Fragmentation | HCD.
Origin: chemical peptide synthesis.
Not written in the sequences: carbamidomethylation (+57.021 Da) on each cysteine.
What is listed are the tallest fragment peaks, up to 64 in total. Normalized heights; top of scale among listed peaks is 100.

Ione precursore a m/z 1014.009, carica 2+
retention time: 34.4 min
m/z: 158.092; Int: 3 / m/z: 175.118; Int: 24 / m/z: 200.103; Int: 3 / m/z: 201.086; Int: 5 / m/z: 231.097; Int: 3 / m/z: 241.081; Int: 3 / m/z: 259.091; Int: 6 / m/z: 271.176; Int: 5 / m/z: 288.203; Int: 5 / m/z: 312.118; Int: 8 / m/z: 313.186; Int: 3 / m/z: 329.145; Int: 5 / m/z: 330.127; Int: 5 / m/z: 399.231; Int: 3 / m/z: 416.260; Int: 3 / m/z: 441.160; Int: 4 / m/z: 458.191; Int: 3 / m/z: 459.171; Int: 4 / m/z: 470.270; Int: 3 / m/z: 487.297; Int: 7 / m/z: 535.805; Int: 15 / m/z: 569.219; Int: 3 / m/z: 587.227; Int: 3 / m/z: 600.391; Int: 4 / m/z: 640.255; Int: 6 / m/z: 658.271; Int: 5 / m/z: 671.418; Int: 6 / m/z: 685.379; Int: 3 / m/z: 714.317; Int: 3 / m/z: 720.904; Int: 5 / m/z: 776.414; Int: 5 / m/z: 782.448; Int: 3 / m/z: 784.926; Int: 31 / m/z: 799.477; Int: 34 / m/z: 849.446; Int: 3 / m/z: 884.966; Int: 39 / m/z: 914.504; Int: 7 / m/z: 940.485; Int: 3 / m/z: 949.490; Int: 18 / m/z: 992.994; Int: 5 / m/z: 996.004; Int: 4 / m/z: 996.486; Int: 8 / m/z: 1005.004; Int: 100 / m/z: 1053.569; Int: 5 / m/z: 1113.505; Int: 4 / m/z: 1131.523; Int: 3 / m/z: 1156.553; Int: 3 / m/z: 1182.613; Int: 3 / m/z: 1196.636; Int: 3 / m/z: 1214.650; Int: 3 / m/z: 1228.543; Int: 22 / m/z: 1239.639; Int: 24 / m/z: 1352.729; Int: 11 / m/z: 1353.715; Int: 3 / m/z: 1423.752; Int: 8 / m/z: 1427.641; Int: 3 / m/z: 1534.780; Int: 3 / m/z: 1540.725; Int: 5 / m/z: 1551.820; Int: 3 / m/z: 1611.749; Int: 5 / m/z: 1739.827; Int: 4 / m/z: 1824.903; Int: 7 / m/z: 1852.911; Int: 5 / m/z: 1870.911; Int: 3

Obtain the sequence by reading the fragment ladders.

The neutral mass calculated from the precursor m/z 1014.009 and charge 2+ is 2026.003 Da.

y series | from C-terminus | start H2O + H+ (19.018):
y1 175.118: +156.100 = R
y2 288.203: +113.085 = L/I
y3 416.260: +128.057 = Q
y4 487.297: +71.037 = A
y5 600.391: +113.094 = L/I
y6 671.418: +71.027 = A
y7 799.477: +128.059 = Q
y8 914.504: +115.027 = D
How far from the last y ion to MH+? 1112.51 = a stretch that the mass alone does not identify

Reading from the N-terminal end, the b series starts at a proton (1.007):
b2 259.091: +258.084 = tentatively E + E
b3 330.127: +71.036 = A
b4 459.171: +129.044 = E
b5 587.227: +128.056 = Q
b6 658.271: +71.044 = A
b(n) 1113.505: +455.234 = a stretch that the mass alone does not identify
b(n) 1228.543: +115.038 = D
b(n) 1427.641: +199.098 = a mass that would fit A + Q
b(n) 1540.725: +113.084 = L/I
b(n) 1611.749: +71.024 = A
b(n) 1739.827: +128.078 = Q
b(n) 1852.911: +113.084 = L/I
What is left from the last b ion to MH+ less water: 156.09 = R

That gives <258.084>AEQA<455.234>DQALAQLR; these steps do not settle the rest. Mass does not tell L from I, so L stands for either.

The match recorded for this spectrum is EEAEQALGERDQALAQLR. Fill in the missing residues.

- EE: calculated 258.085, observed 258.084
- LGER: calculated 455.249, observed 455.234
Whole peptide: calculated 2026.008 Da, measured 2026.003.

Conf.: 0.99
Fragment matches: 175.12 y1, 288.20 y2, 416.26 y3, 487.30 y4, 600.39 y5, 671.42 y6, 799.48 y7, 914.50 y8, 535.81 y9^2, 685.38 y12^2, 720.90 y13^2, 784.93 y14^2, 849.45 y15^2, 884.97 y16^2, 949.49 y17^2, 259.09 b2, 330.13 b3, 459.17 b4, 587.23 b5, 658.27 b6, 1113.51 b10, 1228.54 b11, 1427.64 b13, 714.32 b13^2, 1540.73 b14, 1611.75 b15, 1739.83 b16, 1852.91 b17, 158.09 y1-17, 271.18 y2-17, 399.23 y3-17, 470.27 y4-17, 782.45 y7-17, 1053.57 y9-17, 1182.61 y10-17, 1239.64 y11-17, 1352.73 y12-17, 1423.75 y13-17, 1551.82 y14-17, 776.41 y14-17^2, 940.49 y17-18^2, 241.08 b2-18, 312.12 b3-18, 441.16 b4-18, 569.22 b5-18, 640.26 b6-18, 231.10 a2, 1824.90 a17, 1005.00 precursor-18^2, 200.10 QA internal, 201.09 EA internal, 313.19 QAL internal, 329.15 AEQ internal